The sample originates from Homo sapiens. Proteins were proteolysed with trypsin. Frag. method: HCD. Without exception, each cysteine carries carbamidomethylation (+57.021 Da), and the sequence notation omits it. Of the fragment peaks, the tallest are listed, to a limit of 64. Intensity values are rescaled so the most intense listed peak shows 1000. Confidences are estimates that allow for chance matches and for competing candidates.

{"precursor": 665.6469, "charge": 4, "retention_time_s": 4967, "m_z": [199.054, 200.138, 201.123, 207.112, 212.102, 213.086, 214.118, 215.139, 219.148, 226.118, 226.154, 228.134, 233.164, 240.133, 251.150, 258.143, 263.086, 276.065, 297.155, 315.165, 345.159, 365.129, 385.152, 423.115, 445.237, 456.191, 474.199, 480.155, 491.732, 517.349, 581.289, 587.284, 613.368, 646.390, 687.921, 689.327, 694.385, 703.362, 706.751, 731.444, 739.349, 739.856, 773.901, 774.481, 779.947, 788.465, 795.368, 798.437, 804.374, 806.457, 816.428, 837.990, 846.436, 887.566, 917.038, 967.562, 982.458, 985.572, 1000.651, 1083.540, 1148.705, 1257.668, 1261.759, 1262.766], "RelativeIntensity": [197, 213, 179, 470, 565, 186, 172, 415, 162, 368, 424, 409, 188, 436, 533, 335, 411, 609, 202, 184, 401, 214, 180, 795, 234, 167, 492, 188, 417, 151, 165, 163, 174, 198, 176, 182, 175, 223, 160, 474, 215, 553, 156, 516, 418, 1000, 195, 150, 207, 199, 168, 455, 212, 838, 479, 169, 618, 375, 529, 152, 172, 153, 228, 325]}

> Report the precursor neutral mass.
2658.558 Da, from (m/z − 1.00728) × 4.

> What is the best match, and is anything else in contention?
KKIENLTSAVNSLNFIIKELTKR
ID confidence: probable

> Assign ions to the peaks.
240.13 SAV-H2O internal; 258.14 SAV internal; 297.16 NSL-H2O internal; 315.17 NSL internal; 517.35 y4; 613.37 b5; 646.39 y5; 687.92 y11++; 731.44 y12++; 774.48 y6; 779.95 y13-NH3++; 788.47 y13++; 837.99 y14++; 887.57 y7; 917.04 y16++; 967.56 y17++; 985.57 b9; 1000.65 y8; 1261.76 y10; 1262.77 y10 isotope

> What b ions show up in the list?
b5 and b9.

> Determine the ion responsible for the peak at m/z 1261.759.
The ion observed at m/z 1261.759 is y10. It represents the last 10 residues (NFIIKELTKR), charge 1+.